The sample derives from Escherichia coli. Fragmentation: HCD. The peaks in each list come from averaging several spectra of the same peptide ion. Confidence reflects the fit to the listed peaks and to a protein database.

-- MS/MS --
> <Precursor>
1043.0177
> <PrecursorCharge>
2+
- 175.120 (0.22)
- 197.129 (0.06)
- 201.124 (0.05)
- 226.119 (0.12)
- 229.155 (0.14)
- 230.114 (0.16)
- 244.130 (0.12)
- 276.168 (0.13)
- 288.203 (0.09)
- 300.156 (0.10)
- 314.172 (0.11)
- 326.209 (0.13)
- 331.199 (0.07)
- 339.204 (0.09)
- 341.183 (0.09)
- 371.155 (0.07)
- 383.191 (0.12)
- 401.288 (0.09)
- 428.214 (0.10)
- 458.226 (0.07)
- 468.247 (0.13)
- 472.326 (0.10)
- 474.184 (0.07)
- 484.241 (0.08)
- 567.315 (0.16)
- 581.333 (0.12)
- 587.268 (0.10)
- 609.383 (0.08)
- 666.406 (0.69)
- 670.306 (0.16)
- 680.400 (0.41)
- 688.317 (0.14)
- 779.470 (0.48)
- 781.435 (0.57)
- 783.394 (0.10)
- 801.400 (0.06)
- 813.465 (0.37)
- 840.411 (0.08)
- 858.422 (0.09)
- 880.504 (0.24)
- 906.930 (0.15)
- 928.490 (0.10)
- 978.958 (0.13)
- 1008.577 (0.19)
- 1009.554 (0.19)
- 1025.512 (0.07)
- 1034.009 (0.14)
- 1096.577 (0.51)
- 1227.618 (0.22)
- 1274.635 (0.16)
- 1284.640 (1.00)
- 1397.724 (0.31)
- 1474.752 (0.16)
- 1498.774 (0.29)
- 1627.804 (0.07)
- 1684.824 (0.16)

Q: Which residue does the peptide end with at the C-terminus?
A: The residue is arginine (R).

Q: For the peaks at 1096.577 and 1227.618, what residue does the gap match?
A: Delta = 131.041; match: methionine (M) (residue mass 131.040).

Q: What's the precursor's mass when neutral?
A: 2084.021 Da, from (m/z − 1.00728) × 2.

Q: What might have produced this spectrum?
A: ADITGETLGMSEVN(deam)GHALIR
Conf.: firm
Other candidates: n/a

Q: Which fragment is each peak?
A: y1 175.120 | y2 288.203 | y3 401.288 | y4 472.326 | y5 609.383 | y6 666.406 | y7 781.435 | y8 880.504 | y9 1009.554 | y10 1096.577 | y11 1227.618 | y12 1284.640 | y13 1397.724 | y14 1498.774 | y15 1627.804 | y16 1684.824 | b3 300.156 | b5 458.226 | b6 587.268 | b7 688.317 | b8 801.400 | b9 858.422 | b4-H2O 383.191 | b7-H2O 670.306 | b8-H2O 783.394 | b9-H2O 840.411 | precursor-H2O++ 1034.009